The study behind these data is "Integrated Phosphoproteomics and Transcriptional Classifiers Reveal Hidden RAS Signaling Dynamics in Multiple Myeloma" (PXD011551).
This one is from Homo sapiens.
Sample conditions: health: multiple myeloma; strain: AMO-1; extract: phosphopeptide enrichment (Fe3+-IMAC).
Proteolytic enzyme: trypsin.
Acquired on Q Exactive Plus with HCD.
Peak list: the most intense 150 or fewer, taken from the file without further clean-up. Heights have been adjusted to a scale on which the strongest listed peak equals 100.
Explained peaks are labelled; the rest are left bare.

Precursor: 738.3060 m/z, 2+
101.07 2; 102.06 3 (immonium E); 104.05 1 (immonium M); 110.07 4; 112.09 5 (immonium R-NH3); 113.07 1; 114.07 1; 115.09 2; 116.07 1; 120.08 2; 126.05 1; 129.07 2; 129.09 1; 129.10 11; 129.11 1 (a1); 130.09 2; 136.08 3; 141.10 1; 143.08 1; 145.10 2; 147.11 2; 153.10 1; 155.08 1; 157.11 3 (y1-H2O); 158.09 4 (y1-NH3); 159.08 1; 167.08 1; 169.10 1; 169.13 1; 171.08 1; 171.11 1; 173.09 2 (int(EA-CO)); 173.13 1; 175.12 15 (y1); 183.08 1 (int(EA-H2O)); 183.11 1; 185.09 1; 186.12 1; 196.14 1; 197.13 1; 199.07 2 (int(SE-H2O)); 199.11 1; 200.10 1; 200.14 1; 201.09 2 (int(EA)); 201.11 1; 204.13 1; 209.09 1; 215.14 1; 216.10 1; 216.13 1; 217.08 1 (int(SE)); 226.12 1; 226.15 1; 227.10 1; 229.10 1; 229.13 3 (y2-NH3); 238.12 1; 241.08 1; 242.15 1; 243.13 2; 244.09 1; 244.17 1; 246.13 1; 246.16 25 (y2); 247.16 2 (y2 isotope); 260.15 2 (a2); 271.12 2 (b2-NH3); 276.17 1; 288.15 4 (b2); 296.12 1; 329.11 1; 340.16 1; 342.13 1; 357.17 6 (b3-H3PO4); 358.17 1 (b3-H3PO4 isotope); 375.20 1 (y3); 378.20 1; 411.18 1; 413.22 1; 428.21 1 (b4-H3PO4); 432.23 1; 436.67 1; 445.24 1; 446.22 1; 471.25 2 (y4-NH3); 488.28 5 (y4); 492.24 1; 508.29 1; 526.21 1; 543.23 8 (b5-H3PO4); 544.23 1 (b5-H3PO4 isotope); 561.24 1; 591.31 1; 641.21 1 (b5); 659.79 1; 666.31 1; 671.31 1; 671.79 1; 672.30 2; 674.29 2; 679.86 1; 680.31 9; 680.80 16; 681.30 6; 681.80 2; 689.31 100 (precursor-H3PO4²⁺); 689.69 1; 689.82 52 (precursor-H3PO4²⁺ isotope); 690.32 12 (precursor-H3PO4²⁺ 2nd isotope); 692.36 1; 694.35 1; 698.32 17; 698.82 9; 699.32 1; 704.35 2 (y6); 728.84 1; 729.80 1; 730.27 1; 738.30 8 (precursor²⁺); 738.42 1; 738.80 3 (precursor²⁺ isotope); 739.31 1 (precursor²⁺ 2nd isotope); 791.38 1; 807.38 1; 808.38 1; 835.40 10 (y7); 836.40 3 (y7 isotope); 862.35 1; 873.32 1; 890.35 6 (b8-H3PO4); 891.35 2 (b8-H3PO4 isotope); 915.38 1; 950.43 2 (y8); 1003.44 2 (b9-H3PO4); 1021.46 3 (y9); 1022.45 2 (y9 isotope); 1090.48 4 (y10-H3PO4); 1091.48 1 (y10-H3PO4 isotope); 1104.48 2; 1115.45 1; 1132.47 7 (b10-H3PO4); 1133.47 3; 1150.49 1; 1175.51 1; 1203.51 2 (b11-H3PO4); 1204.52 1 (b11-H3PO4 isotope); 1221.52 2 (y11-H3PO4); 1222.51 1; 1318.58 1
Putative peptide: RMS(ph)ADMSEIEAR [99%]
Calculated mass: 1474.5946 Da
Explained intensity: 67%
Protein: Mitogen-activated protein kinase kinase kinase 7 (MAP3K7, O43318)
Precursor neutral mass: 1474.597 Da